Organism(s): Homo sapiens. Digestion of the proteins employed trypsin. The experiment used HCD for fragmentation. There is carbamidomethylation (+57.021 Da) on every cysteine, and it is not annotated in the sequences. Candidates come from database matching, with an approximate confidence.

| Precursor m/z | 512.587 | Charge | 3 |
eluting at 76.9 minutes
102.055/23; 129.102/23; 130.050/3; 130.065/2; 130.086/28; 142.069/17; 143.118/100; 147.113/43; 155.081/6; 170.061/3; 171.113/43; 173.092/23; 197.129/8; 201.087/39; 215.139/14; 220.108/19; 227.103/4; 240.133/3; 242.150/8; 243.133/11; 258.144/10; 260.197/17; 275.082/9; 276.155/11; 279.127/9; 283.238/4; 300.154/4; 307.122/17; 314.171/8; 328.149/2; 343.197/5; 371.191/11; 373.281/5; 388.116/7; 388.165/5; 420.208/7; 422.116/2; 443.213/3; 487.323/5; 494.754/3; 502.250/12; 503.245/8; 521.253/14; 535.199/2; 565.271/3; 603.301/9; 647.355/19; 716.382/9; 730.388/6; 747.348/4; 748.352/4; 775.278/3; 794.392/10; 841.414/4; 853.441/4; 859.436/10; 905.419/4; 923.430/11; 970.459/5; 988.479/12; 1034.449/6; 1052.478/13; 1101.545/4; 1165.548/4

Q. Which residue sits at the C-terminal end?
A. That is lysine (K).

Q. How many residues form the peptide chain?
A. The peptide is 13 residues long.

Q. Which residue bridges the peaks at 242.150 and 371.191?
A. The interval measures 129.041 and matches glutamate (E), residue mass 129.043.

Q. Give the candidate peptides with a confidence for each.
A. AVAEIEEM[Oxidation]CNILK
Conf.: 0.99
Could also be: -

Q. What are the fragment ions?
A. 147.113 is y(1) | 260.197 is y(2) | 373.281 is y(3) | 487.323 is y(4) | 647.355 is y(5) | 794.392 is y(6) | 923.430 is y(7) | 1052.478 is y(8) | 1165.548 is y(9) | 171.113 is b(2) | 242.150 is b(3) | 371.191 is b(4) | 129.102 is y(1)-H2O | 130.086 is y(1)-NH3 | 730.388 is y(6)-CH4SO | 859.436 is y(7)-CH4SO | 905.419 is y(7)-H2O | 988.479 is y(8)-CH4SO | 143.118 is a(2) | 343.197 is a(4) | 173.092 is int. AE-CO | 201.087 is int. AE | 215.139 is int. EI-CO | 243.133 is int. EI | 275.082 is int. CN | 300.154 is int. VAE | 314.171 is int. AEI | 388.165 is int. CNI | 422.116 is int. M[Oxidation]CN | 443.213 is int. AEIE | 535.199 is int. M[Oxidation]CNI | 102.055 is immonium E

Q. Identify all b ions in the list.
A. b2, b3 and b4.

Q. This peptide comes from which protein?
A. Glycine amidinotransferase, mitochondrial (GATM, P50440), residues 123 to 135.

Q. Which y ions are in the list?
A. y1, y2, y3, y4, y5, y6, y7, y8 and y9.